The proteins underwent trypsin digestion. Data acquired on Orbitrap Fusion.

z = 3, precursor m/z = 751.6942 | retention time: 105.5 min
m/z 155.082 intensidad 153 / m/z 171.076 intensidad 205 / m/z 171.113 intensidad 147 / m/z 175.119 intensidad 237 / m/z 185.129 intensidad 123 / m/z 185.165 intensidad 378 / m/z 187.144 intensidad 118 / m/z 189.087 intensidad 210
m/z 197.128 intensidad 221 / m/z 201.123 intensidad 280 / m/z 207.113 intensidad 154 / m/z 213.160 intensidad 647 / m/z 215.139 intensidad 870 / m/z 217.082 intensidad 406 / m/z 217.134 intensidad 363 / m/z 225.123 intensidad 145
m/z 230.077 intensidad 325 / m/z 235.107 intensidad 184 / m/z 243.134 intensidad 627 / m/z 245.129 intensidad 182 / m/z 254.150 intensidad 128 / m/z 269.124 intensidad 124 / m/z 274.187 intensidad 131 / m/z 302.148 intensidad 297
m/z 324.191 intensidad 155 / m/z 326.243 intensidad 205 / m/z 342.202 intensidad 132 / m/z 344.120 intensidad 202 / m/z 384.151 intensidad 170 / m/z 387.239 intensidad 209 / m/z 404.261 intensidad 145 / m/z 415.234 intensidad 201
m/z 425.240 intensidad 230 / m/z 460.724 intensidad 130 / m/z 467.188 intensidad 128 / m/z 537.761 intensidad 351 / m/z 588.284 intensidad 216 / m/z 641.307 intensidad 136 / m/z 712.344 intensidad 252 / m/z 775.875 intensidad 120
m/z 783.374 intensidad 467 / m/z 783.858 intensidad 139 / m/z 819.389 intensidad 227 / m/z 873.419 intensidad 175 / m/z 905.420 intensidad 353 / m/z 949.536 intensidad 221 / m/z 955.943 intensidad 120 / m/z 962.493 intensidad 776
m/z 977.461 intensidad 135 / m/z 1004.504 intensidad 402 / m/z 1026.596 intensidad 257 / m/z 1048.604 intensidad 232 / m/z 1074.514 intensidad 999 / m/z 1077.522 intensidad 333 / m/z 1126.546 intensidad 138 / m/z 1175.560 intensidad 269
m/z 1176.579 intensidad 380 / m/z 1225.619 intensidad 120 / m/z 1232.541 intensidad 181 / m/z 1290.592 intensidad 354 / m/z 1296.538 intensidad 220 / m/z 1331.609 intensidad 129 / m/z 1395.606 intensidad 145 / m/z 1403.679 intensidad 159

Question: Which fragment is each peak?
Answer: 175.119: y1; 641.307: y5; 712.344: y6; 783.374: y7; 460.724: y8 2+; 977.461: y9; 1074.514: y10; 537.761: y10 2+; 1175.560: y11; 588.284: y11 2+; 1290.592: y12; 1403.679: y13; 775.875: y14 2+; 819.389: y15 2+; 217.082: b2; 384.151: b5-H2O; 189.087: a2; 230.077: int(DGG)

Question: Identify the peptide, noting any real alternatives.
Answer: TDGGATLSFLDTPGHAAFTSMR 0.99

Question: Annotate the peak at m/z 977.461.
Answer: At m/z 977.461: y9, corresponding to the last 9 residues (GHAAFTSMR), charge 1+.

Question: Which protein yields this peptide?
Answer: Translation initiation factor IF-2 (infB, Q5LWL4, Ruegeria pomeroyi), residues 378 to 399.